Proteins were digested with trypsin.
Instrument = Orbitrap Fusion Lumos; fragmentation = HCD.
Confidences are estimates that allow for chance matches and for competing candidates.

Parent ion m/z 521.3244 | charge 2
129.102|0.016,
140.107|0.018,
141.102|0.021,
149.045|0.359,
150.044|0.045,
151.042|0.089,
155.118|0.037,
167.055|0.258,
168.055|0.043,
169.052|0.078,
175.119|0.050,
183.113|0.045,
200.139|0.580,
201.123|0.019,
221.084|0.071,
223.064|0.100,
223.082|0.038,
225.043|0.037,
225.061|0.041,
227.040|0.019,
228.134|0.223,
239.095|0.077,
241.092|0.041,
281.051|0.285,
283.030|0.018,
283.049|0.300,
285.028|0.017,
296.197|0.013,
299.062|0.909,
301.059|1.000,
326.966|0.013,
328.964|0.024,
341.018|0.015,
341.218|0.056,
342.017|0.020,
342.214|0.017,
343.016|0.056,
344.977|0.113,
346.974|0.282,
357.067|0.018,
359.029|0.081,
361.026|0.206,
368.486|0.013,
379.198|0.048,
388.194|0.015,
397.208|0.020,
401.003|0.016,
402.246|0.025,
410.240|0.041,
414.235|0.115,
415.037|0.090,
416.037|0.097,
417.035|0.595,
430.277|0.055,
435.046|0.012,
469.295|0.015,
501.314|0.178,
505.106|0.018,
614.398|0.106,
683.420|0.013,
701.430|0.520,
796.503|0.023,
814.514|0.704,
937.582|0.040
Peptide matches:
- NILSIAAK(prop)R: fairly confident
Mods: propionylation on K8; Molecular formula: C46H84N14O13; Monoisotopic mass: 1040.6342 Da; Mass error: +0.0 ppm; Matched intensity: 30%; Bond coverage: 6 of 8; Source protein: Heat-shock protein Hsp21 (hsp21, A0A060HNM8); Observed mass: 1040.634 Da
Annotation:
175.119,y1
200.139,a2
228.134,b2
341.218,b3
342.214,y2-NH3
410.240,b4-H2O
430.277,y3
501.314,y4
614.398,y5
701.430,y6
796.503,y7-H2O
814.514,y7